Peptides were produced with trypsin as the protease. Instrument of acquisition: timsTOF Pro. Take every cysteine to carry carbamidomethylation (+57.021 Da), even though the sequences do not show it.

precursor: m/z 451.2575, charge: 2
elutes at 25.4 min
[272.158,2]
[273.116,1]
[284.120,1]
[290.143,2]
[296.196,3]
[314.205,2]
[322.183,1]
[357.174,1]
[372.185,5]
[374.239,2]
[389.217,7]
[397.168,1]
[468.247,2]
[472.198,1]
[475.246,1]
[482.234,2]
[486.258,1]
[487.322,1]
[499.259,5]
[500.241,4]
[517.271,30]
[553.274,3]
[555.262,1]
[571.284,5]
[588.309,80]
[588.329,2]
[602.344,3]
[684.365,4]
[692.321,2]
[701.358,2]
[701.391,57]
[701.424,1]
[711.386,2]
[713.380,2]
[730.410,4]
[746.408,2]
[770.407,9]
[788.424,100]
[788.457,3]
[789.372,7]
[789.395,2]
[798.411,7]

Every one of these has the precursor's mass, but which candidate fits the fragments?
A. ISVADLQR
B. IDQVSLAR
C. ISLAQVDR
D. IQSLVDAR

ISLAQVDR (C). In terms of matched b and y ions, the counts are 3 for A, 2 for B, 7 for C and 1 for D.

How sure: 99%
Assignments: 272.158 is internal SLA; 273.116 is y2-NH3; 290.143 is y2; 296.196 is b3-H2O; 314.205 is b3; 372.185 is y3-NH3; 389.217 is y3; 499.259 is y4-H2O; 500.241 is y4-NH3; 517.271 is y4; 571.284 is y5-NH3; 588.309 is y5; 684.365 is y6-NH3; 701.391 is y6; 770.407 is y7-H2O; 788.424 is y7